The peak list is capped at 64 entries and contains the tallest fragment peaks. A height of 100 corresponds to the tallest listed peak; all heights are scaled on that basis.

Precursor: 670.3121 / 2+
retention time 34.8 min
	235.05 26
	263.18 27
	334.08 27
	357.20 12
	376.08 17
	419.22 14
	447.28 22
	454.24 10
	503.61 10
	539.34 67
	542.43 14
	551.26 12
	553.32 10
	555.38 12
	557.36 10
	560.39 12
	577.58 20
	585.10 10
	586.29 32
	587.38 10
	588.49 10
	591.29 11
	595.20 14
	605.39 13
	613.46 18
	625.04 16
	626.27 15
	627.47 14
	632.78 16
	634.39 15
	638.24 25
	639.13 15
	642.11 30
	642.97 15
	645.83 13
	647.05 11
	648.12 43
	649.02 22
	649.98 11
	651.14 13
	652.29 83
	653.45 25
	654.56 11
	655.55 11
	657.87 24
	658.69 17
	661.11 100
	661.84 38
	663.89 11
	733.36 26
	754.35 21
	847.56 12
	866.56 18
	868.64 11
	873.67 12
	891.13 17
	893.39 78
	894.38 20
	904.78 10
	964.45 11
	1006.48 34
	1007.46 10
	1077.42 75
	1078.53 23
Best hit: YVAIC[Carbamidomethyl]M[Oxidation]PLHYG
Chance of being right: 99%
Chemical formula: C61H90N14O16S2
Monoisotopic mass: 1338.6101 Da
Precursor mass error: -0.3 ppm
Matched intensity: 44%
Backbone bonds with an ion: 6 of 10
Precursor neutral mass: 1338.610 Da
Stretches of unproven order: Y1-V2, P7-L8, H9-G11
Identified fragments:
ion	m/z
y(3)	376.08
y(5)	586.29
y(6)	733.36
y(7)	893.39
y(8)	1006.48
y(9)	1077.42
y(9)^2	539.34
b(2)	263.18
b(3)	334.08
b(4)	447.28
b(6)	754.35
b(8)	964.45
a(4)	419.22
precursor-H2O^2	661.11
y(5) M+1	587.38
y(7) M+1	894.38
y(8) M+1	1007.46
y(9) M+1	1078.53

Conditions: Setup: Orbitrap Fusion ETD, CID. Fragment tolerance: 0.5 m/z. Sample: chemically synthesised peptides.